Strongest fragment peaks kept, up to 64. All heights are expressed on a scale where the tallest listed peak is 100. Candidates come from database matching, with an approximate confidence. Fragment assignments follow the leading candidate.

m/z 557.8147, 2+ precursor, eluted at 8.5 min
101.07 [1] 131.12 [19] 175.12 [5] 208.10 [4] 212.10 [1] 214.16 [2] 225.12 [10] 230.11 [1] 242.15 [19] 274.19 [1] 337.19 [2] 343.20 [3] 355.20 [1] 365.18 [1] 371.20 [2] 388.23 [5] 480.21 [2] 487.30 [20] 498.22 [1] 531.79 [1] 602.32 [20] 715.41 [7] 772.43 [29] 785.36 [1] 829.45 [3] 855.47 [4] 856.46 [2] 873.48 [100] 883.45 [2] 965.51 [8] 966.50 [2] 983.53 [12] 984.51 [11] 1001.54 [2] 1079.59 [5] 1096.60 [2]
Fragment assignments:
y1 +R: 175.12
y2 +V: 274.19
y3 +N: 388.23
y4 +V: 487.30
y5 +D: 602.32
y6 +L: 715.41
y7 +G: 772.43
y8 +T: 873.48
y9 +Q: 1001.54
b2 +LQ: 242.15
b3 +T: 343.20
y3-17: 371.20
y8-18: 855.47
y8-17: 856.46
y9-18: 983.53
y9-17: 984.51
b2-17: 225.12
a2: 214.16
int. QT-18: 212.10
int. QT: 230.11
Q immonium: 101.07
Assignment: LQTGLDVNVR [secure, 99%]
Elemental formula: C47H83N15O16
Theoretical neutral mass: 1113.6142 Da
Bond coverage: 9 of 9
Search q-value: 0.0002
Order taken from the database: none

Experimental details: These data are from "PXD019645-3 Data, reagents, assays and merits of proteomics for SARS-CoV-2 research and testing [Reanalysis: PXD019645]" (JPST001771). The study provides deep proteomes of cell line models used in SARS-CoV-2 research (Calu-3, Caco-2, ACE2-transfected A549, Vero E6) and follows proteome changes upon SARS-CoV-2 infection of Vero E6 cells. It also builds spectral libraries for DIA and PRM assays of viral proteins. Experimental condition: material: cells. Enzyme used for proteolysis: trypsin. Recorded on Orbitrap Fusion Lumos.